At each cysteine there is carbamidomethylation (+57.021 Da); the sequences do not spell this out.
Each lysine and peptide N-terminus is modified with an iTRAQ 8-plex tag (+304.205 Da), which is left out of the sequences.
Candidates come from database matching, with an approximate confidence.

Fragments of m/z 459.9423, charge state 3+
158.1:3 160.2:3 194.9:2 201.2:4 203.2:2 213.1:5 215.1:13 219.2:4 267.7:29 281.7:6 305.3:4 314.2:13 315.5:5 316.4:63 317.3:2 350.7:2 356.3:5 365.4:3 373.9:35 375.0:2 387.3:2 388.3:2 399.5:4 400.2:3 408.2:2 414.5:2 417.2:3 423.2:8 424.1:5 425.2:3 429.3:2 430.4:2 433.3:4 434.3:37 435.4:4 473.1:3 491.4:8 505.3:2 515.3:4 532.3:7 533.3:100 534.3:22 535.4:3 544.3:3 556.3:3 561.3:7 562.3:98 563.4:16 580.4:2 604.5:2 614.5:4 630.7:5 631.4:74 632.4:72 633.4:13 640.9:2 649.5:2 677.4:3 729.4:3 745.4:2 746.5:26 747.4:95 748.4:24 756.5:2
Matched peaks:
- 631.4: y3+
- 316.4: y3++
- 746.5: y4+
- 373.9: y4++
- 434.3: b1+
- 533.3: b2+
- 747.4: b4+
- 433.3: y1-H2O+
- 515.3: b2-H2O+
- 505.3: a2+
- 604.5: a3+
- 435.4: b1+ M+1
- 748.4: b4+ M+1
Best candidate: EVVDPT[Dehydrated]K
ID confidence: 0.90
Mods: dehydration on T6
Elemental formula: C48[13C]14H104N14[15N]2O18
Calculated monoisotopic mass: 1376.8125 Da
Precursor mass error: -5.4 ppm
Share of listed intensity explained: 52%
Backbone bonds with an ion: 4 of 6
From protein: Alpha-2-HS-glycoprotein (AHSG, P12763)
Measured neutral mass: 1376.805 Da

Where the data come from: Organism of origin: Rattus rattus. Conditions of this sample: material: INS-1E insulinoma cells; strain: INS-1E. The sample was digested using trypsin. Precursors were fragmented using CID; instrument: LTQ Orbitrap Velos. Fragment m/z values are accurate only to about 0.5.